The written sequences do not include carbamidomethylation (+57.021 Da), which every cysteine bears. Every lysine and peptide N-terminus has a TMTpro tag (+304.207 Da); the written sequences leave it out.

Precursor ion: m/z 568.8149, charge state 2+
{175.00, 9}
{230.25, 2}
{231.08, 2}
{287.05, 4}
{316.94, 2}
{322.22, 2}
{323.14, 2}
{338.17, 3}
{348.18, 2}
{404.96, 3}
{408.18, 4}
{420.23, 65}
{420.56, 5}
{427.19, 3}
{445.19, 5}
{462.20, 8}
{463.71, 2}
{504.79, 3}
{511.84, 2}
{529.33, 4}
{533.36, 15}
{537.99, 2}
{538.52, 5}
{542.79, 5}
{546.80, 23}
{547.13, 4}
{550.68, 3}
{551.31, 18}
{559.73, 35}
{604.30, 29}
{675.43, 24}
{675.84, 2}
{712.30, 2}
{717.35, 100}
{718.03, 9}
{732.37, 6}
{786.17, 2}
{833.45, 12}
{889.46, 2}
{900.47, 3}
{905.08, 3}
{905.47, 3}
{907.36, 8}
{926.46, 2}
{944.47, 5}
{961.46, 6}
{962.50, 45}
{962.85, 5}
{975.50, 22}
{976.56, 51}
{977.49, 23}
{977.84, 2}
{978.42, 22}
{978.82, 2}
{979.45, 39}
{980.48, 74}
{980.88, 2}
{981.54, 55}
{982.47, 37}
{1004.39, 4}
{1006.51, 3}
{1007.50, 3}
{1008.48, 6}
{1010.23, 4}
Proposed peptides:
1. DLAAGTER 0.99
PTMs: only the fixed ones | Formula: C41[13C]7H82N12[15N]2O17 | Bonds covered: 6 of 7 | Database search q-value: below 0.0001 | From protein: TolB protein (KY5_0227c, A0A291Q171) | Residues: 478-485 | Observed mass: 1135.615 Da | Residues the ladder does not order: none
Peak labels:
| m/z | ion |
|---|---|
| 175.00 | y1 |
| 287.05 | y2-NH3 |
| 420.23 | b1 |
| 445.19 | y4-NH3 |
| 462.20 | y4 |
| 533.36 | b2 |
| 559.73 | p-H2O²⁺ |
| 604.30 | y6 or b3 |
| 675.43 | b4 |
| 717.35 | y7 |
| 732.37 | b5 |
| 833.45 | b6 |
| 944.47 | b7-H2O |
| 962.50 | b7 |

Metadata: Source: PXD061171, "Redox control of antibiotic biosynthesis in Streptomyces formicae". Organism(s): Streptomyces formicae. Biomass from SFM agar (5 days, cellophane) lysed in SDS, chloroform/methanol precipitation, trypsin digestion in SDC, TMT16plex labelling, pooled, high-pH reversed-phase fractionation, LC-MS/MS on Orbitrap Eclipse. The sample: material: whole-cell biomass; medium: SFM agar; time: 5 days growth. The proteins underwent trypsin digestion. The peptide ions were fragmented by CID; the mass spectrometer was Orbitrap Eclipse. Fragment tolerance: 0.5 m/z.